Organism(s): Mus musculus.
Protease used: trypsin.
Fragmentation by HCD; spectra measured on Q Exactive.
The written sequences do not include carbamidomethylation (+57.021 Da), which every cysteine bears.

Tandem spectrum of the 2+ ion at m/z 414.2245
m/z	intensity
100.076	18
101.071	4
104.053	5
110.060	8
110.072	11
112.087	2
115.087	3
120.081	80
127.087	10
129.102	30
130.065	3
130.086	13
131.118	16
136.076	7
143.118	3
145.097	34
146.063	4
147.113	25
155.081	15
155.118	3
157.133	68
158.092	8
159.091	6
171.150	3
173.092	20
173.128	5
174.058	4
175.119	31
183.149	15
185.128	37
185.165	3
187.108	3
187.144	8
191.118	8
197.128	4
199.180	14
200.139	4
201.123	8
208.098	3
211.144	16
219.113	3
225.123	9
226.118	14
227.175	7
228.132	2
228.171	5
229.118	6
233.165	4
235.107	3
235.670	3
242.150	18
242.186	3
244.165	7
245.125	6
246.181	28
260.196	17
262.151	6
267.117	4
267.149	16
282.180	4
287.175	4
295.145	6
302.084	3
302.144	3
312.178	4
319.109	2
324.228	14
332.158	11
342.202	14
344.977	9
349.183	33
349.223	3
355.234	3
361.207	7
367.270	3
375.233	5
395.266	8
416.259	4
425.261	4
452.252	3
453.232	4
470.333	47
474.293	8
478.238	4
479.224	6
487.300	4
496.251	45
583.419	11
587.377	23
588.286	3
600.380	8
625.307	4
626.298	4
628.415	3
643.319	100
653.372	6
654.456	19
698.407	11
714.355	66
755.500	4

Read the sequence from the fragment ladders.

Precursor m/z 414.2245, charge 2+, neutral mass 826.434 Da.

Take water plus a proton (19.018) as the start and read the y series from the C-terminus:
y1 175.119: +156.101 = R
y2 262.151: +87.032 = S
y3 349.183: +87.032 = S
y4 496.251: +147.068 = F
y5 643.319: +147.068 = F
y6 714.355: +71.036 = A
Remainder from the last y ion to MH+: 113.09 = L/I

The match is the peptide IAFFSSR. Its calculated mass is 826.434 Da. These steps cannot tell L from I.

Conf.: very high
Peak identities: y1 +R (175.119); y2 +S (262.151); y3 +S (349.183); y4 +F (496.251); y5 +F (643.319); y6 +A (714.355); b2 +IA (185.128); y1-17 (158.092); y2-17 (245.125); y3-17 (332.158); y4-18 (478.238); y4-17 (479.224); y5-18 (625.307); y5-17 (626.298); a2 (157.133); internal AF-28 (191.118); internal AF (219.113); internal FS (235.107); internal FF-28 (267.149); internal FF (295.145); immonium R-17 (112.087); immonium F (120.081)